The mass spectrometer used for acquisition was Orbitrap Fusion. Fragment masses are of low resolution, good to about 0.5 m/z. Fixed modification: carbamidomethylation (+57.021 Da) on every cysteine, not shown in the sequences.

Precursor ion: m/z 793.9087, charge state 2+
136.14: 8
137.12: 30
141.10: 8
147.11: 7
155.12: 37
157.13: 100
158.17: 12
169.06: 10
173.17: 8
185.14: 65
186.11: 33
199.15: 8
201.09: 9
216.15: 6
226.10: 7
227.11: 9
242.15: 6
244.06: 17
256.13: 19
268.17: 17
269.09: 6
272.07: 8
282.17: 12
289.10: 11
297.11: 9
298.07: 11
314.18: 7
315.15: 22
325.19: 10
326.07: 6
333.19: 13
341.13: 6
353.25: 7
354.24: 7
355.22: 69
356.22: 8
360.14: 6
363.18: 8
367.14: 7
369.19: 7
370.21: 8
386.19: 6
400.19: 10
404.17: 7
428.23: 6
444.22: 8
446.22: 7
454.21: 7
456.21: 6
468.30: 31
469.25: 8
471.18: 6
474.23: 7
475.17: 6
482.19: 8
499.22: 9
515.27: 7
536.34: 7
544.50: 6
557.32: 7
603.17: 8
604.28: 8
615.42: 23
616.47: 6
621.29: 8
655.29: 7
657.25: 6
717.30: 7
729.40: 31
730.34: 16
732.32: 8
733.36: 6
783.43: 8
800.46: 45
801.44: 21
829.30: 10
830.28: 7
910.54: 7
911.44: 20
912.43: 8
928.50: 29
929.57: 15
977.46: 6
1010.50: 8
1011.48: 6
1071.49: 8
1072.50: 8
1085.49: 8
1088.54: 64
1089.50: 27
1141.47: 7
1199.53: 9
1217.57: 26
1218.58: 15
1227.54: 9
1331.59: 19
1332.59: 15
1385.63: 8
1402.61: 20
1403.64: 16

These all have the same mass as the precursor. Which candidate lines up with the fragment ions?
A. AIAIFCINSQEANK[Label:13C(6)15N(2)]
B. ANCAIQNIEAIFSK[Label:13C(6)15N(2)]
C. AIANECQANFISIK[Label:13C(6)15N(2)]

The answer is C, AIANECQANFISIK[Label:13C(6)15N(2)]. Count of matched b and y ions: 14 for A, 6 for B and 17 for C.

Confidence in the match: confident, 99%
Fragment ions:
137.12: y1-H2O
155.12: y1
157.13: a2
185.14: b2
256.13: b3
268.17: y2
353.25: b4-NH3
355.22: y3
356.22: y3 M+1
370.21: b4
468.30: y4
469.25: y4 M+1
471.18: a5
482.19: b5-NH3
499.22: b5
615.42: y5
616.47: y5 M+1
729.40: y6
730.34: y6 M+1
783.43: y7-NH3
800.46: y7
801.44: y7 M+1
910.54: y8-H2O
911.44: y8-NH3
912.43: y8-NH3 M+1
928.50: y8
929.57: y8 M+1
1071.49: y9-NH3
1088.54: y9
1089.50: y9 M+1
1199.53: y10-H2O
1217.57: y10
1218.58: y10 M+1
1331.59: y11
1332.59: y11 M+1
1385.63: y12-NH3
1402.61: y12
1403.64: y12 M+1